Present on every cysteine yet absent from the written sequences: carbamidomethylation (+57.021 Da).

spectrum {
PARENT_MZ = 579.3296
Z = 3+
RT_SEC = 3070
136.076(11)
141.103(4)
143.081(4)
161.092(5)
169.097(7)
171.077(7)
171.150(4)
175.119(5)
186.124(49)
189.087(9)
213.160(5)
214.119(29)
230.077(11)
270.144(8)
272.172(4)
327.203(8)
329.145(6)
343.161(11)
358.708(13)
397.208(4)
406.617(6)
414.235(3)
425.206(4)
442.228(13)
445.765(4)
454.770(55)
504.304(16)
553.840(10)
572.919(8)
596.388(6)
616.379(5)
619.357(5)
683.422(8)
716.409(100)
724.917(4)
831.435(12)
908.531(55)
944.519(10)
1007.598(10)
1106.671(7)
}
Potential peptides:
* STVNN[+0.9840]IVVPQSPKVPR: uncertain
* STVN[+0.9840]NIVVPQSPKVPR: uncertain
Source protein: Tissue factor pathway inhibitor (Tfpi, O54819)
Organism: Mus musculus
Fragment annotation under the best match: y_8(2+) 454.77, y_8 908.53, y_3(2+) 186.12, int. VN 214.12, y_9(2+) 504.30, int. VNN[+0.9840]I 442.23, int. NN[+0.9840] 230.08, int. NN[+0.9840]I 343.16, y_9 1007.60, y_10(2+) 553.84, b_2 189.09, b_3-H2O 270.14, y_6 683.42, b_2-H2O 171.08, y_10 1106.67, y_5 596.39, int. VNN[+0.9840] 329.15, a_2 161.09, int. IV 213.16, y_1 175.12, y_2 272.17, y_13(2+) 724.92, y_8-H2O(2+) 445.77

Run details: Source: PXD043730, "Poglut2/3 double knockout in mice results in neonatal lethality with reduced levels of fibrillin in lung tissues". Species sampled: Mus musculus. Enzyme: trypsin. The instrument in this experiment was Q Exactive; ions were fragmented by HCD.